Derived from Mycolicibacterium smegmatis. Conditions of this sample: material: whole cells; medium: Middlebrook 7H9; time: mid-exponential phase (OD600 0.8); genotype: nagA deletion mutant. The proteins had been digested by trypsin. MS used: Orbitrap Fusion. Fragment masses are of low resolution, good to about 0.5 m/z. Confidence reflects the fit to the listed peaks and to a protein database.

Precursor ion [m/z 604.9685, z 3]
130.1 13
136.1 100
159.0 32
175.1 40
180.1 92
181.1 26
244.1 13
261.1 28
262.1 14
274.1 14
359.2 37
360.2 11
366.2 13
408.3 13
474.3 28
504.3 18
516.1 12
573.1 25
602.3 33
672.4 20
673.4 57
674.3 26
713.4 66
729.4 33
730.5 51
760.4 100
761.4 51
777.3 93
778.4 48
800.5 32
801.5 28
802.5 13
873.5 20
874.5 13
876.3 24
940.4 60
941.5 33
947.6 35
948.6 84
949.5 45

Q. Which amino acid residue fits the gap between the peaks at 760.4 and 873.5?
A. The distance between the peaks is 113.1, which fits the residue mass of leucine or isoleucine (L/I), 113.1.

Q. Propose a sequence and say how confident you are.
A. RM[Oxidation]SLTGDYLSAQDALR [very strong]

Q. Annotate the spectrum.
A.
* 136.1 = immonium Y
* 175.1 = y1
* 180.1 = y3²⁺
* 359.2 = y3
* 360.2 = y3 isotope
* 474.3 = y4
* 504.3 = b4
* 602.3 = y5
* 673.4 = y6
* 674.3 = y6 isotope
* 760.4 = y7
* 761.4 = y7 isotope
* 777.3 = b7
* 778.4 = b7 isotope
* 873.5 = y8
* 874.5 = y8 isotope
* 940.4 = b8
* 941.5 = b8 isotope